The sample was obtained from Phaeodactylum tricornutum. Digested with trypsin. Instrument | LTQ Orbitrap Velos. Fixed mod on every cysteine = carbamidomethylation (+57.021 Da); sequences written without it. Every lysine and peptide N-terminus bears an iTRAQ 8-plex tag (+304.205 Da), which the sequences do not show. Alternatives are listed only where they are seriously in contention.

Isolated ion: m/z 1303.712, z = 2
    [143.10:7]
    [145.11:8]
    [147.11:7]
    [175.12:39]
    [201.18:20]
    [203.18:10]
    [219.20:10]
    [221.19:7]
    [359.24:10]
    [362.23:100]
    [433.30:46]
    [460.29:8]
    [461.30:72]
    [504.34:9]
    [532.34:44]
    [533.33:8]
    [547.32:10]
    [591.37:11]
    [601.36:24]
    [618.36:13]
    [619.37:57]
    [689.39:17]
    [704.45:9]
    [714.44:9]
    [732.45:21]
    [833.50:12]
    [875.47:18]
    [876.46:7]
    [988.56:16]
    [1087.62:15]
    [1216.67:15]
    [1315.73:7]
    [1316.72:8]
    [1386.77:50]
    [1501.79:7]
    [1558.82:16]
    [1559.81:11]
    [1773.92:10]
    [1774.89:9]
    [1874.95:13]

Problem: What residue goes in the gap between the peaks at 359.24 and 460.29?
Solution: A difference of 101.05 is observed; it matches threonine (T), residue mass 101.05.

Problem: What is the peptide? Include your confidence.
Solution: GVASITSQGDAVEVLWAASTAIR - 99%

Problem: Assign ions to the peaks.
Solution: y1 +R 175.12 | y3 +AI 359.24 | y4 +T 460.29 | y5 +S 547.32 | y6 +A 618.36 | y7 +A 689.39 | y8 +W 875.47 | y9 +L 988.56 | y10 +V 1087.62 | y11 +E 1216.67 | y12 +V 1315.73 | y13 +A 1386.77 | y14 +D 1501.79 | y15 +G 1558.82 | y17 +SQ 1773.92 | y18 +T 1874.95 | b1 +G 362.23 | b2 +V 461.30 | b3 +A 532.34 | b4 +S 619.37 | b5 +I 732.45 | b6 +T 833.50 | b4-H2O 601.36 | b5-H2O 714.44 | a2 433.30 | a3 504.34 | a4 591.37

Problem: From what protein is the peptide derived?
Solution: PsbP C-terminal domain-containing protein (PTTT1_LOCUS44859, A0A8J9T4G4), residues 254 to 276.

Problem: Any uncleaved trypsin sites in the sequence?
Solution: None were missed.